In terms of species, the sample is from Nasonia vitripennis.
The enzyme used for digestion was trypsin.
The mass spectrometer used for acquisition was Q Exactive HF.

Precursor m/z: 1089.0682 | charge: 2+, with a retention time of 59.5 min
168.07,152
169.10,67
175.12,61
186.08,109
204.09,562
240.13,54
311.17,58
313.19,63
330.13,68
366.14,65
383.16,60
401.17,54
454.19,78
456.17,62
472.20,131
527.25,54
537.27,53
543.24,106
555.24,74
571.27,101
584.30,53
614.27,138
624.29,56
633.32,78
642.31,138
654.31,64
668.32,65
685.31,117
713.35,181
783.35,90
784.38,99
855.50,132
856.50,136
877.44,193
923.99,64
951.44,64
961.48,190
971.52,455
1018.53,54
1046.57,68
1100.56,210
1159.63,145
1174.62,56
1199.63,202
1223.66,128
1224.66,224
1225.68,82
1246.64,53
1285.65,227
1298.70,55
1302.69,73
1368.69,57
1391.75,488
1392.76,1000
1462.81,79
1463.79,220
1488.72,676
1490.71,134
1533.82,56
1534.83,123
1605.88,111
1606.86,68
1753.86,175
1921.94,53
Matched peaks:
m/z 633.32: y5
m/z 971.52: y8
m/z 1100.56: y9
m/z 1199.63: y10
m/z 1298.70: y11
m/z 1753.86: y15
m/z 877.44: y15^2
m/z 1921.94: y17
m/z 961.48: y17^2
m/z 1285.65: b13-18
m/z 456.17: internal-PEND
m/z 555.24: internal-PENDV
m/z 654.31: internal-PENDVV
Candidate: AALPAPENDVVEPQLTQEQK
Assignment confidence: probable
Calculated mass: 2176.1012 Da
Share of listed intensity explained: 22%
Bond coverage: 7 of 19
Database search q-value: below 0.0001
Source protein: Beta-catenin-like protein 1 (A0A7M7LM29)
Protein positions: 75-94
Precursor neutral mass: 2176.122 Da
Residues the ladder does not order: A1-L3, P4-A5, P6-D9, P13-L15, T16-K20